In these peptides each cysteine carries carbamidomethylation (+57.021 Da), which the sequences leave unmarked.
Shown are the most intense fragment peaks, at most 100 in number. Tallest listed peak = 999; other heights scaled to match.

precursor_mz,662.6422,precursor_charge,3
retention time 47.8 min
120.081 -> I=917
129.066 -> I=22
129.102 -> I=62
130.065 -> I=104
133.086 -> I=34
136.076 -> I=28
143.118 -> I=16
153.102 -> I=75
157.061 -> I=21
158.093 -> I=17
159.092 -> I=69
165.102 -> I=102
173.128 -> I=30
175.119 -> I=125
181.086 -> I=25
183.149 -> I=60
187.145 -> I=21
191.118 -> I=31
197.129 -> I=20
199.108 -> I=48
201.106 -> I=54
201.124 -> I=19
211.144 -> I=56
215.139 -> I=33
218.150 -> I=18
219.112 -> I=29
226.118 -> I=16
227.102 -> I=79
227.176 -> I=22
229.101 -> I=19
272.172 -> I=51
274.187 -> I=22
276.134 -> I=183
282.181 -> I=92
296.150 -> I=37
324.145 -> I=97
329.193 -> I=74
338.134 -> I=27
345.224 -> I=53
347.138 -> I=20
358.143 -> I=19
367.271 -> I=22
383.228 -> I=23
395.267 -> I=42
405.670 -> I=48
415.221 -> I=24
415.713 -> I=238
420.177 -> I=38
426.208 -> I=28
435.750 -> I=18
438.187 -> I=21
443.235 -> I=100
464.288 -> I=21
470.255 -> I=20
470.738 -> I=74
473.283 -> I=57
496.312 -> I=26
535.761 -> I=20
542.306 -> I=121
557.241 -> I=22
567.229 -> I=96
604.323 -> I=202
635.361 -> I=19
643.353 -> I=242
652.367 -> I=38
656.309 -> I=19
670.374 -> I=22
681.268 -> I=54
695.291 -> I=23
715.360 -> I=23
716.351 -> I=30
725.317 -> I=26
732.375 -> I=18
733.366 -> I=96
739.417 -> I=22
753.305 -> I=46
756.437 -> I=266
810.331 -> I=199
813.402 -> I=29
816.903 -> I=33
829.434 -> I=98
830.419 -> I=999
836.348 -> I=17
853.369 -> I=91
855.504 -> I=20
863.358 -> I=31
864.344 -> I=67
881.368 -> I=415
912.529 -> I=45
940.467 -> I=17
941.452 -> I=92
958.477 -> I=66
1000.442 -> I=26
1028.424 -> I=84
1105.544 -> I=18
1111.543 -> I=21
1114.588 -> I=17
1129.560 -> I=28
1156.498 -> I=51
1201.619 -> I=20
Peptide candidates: {"HWNEWGAFQPQ[Deamidated]MQAVR": "near certain"}
Molecular formula: C90H124N26O24S; Precursor mass error: +2.3 ppm; Intensity explained: 62%; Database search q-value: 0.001; Taxon: Bos taurus; Order taken from the database: H1-W2
What each peak is: 830.419 -> y7, 120.081 -> Imm-F, 881.368 -> b7, 415.713 -> y7++, 604.323 -> y5, 810.331 -> b6, 276.134 -> internal FQ, 175.119 -> y1, 324.145 -> b2, 567.229 -> b4, 733.366 -> y6, 941.452 -> y8-NH3, 853.369 -> a7, 227.102 -> internal PQ[Deamidated], 159.092 -> Imm-W, 864.344 -> b7-NH3, 958.477 -> y8, 473.283 -> y4, 345.224 -> y3, 1156.498 -> b9, 405.670 -> b6++, 199.108 -> internal PQ[Deamidated]-CO, 753.305 -> b5, 420.177 -> b3-H2O, 296.150 -> a2, 863.358 -> b7-H2O, 191.118 -> internal AF-CO, 219.112 -> internal AF, 725.317 -> a5, 274.187 -> y2, 129.066 -> internal GA, 557.241 -> internal PQ[Deamidated]MQA, 438.187 -> b3, 656.309 -> internal PQ[Deamidated]MQAV, 358.143 -> internal PQ[Deamidated]M, 1105.544 -> y9, 158.093 -> y1-NH3, 226.118 -> internal QP

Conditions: Species: Bos taurus. The study characterises proteins that may form the extracellular diffusion barrier in the bovine lens. Three regions of the lens cortex, defined by dye penetration, were isolated by laser capture microdissection. Soluble and insoluble protein fractions from each region were compared by quantitative proteomics. Sample conditions: material: lens cortex (laser capture microdissected). Enzymatic digestion was performed using trypsin. MS instrument: Q Exactive Plus | fragmentation: HCD.